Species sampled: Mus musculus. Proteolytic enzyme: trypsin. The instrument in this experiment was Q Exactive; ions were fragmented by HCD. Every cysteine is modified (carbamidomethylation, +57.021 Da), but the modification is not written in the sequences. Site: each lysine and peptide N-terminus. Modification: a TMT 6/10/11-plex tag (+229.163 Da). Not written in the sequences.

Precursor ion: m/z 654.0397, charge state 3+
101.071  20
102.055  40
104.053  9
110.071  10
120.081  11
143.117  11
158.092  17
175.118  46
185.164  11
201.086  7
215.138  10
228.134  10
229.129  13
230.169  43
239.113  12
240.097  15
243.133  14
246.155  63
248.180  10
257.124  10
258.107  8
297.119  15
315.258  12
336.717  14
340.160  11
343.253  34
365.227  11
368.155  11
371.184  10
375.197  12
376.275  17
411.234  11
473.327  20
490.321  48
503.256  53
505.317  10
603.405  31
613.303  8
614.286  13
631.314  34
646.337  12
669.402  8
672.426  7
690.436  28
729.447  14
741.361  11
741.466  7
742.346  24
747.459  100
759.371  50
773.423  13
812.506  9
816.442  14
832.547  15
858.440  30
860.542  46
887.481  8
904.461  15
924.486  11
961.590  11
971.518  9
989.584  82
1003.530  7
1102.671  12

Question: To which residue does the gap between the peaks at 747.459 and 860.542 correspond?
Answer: The difference is 113.083, which corresponds to leucine or isoleucine (L/I), residue mass 113.084.

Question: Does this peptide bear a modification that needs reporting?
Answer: The answer is no.

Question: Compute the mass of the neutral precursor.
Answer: (m/z − 1.00728) × 3 = 1959.097 Da.

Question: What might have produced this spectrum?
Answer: LFLSGLELVQQGAEAR - 99%

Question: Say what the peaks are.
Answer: 747.459 -> b5, 989.584 -> b7, 246.155 -> y2, 503.256 -> y5, 759.371 -> y7, 490.321 -> b2, 175.118 -> y1, 860.542 -> b6, 230.169 -> intact tag, 102.055 -> E immonium, 343.253 -> b1, 631.314 -> y6, 603.405 -> b3, 858.440 -> y8, 690.436 -> b4, 742.346 -> y7-NH3, 101.071 -> Q immonium, 158.092 -> y1-NH3, 240.097 -> GAE-H2O internal, 832.547 -> a6, 243.133 -> LE internal, 729.447 -> b5-H2O, 614.286 -> y6-NH3, 229.129 -> y2-NH3, 375.197 -> y3, 315.258 -> a1, 1102.671 -> b8, 120.081 -> F immonium, 961.590 -> a7, 741.361 -> y7-H2O, 257.124 -> QQ internal, 371.184 -> y7-H2O++, 228.134 -> VQ internal, 215.138 -> LE-CO internal, 971.518 -> y9, 613.303 -> y6-H2O, 258.107 -> GAE internal, 201.086 -> AE internal, 672.426 -> b4-H2O

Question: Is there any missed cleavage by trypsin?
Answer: Missed sites: 0.

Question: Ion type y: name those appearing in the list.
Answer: y1, y2, y3, y5, y6, y7, y8 and y9.

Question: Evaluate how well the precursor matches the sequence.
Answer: With a calculated m/z of 654.0403, the error comes to -1.0 ppm.

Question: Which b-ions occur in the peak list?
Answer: b1, b2, b3, b4, b5, b6, b7 and b8.